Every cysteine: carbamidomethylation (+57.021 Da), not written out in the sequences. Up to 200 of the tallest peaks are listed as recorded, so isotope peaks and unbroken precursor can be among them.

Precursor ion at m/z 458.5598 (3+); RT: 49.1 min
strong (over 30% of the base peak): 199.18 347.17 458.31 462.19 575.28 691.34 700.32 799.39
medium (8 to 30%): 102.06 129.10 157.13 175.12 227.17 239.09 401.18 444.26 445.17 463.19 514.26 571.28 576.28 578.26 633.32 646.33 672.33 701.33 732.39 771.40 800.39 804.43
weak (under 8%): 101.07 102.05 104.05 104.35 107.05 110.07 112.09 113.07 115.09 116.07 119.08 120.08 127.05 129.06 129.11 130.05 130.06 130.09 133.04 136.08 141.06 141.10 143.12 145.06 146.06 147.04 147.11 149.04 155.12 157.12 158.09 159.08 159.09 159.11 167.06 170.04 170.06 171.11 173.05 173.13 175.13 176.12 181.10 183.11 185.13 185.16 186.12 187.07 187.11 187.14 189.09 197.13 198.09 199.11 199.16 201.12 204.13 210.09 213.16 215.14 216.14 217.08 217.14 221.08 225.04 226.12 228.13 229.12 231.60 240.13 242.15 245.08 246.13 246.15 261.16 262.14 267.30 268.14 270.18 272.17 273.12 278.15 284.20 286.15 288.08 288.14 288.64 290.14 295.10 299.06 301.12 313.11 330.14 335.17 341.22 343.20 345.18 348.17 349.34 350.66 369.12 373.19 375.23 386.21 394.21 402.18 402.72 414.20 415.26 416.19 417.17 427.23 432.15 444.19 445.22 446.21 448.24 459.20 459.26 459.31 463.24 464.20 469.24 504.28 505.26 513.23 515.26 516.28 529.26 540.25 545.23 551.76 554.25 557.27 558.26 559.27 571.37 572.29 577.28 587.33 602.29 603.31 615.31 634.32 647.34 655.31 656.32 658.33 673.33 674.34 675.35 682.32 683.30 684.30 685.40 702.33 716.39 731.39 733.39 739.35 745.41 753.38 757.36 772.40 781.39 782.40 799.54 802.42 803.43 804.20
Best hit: REDLGEVLN(deam)GDR, 99%
PTMs: deamidation on N9; Formula: C55H92N18O23; Calculated monoisotopic mass: 1372.6583 Da; Precursor mass error: -0.5 ppm; Matched intensity: 57%; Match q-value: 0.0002; Source protein: Transmembrane 9 superfamily member (AXG93_4343s1660, A0A176VWY3); Location: 74-85; Neutral mass: 1372.658 Da
Fragment ions:
ion	m/z
b6	700.32
y4	462.19
y5	575.28
b7	799.39
y3	347.17
y1	175.12
b6 isotope	701.33
b5	571.28
b3	401.18
a7	771.40
a6	672.33
immonium E	102.06
y4-NH3	445.17
b4	514.26
y5 isotope	576.28
b7 isotope	800.39
y4 isotope	463.19
internal GE	187.07
y6	674.34
internal VL-CO	185.16
y5 2+	288.14
internal DL-CO	201.12
internal DL	229.12
internal LG	171.11
y1-NH3	158.09
internal LG-CO	143.12
b5 isotope	572.29
a6 isotope	673.33
immonium R-NH3	112.09
a7 isotope	772.40
y2-NH3	273.12
y5-H2O	557.27
b4 isotope	515.26
internal VL	213.16
internal ED-CO	217.08
b6 2nd isotope	702.33
y3 isotope	348.17
b6-NH3	683.30
y5 2+ isotope	288.64
y4-H2O	444.19
internal GE-CO	159.08
y2	290.14
internal N(deam)G	173.05
y3-NH3	330.14
y4 2+	231.60
b3 isotope	402.18
internal N(deam)G-CO	145.06
b7-H2O	781.39
y4 2nd isotope	464.20
internal N(deam)GD	288.08
b2-H2O	268.14
a1	129.11
b5-NH3	554.25
b6-NH3 isotope	684.30
internal ED	245.08
a3	373.19
b6 2+	350.66
b6-H2O	682.32
y1 isotope	176.12
y5 2nd isotope	577.28

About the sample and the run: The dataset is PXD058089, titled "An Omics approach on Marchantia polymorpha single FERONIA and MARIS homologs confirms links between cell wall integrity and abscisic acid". The sample under study is from Marchantia polymorpha. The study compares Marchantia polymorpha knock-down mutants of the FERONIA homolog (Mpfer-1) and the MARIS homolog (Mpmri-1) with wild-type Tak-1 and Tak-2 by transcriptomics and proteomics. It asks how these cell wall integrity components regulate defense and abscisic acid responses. Sample details: run type: fraction series; material: thallus with rhizoids; pooled conditions: Tak-1, Tak-2, Mpfer-1, Mpmri-1; extract: strong cation exchange fractionation; fraction: SCX fraction 7. Proteins were subjected to digestion with trypsin. The instrument in this experiment was Q Exactive Plus; ions were fragmented by HCD.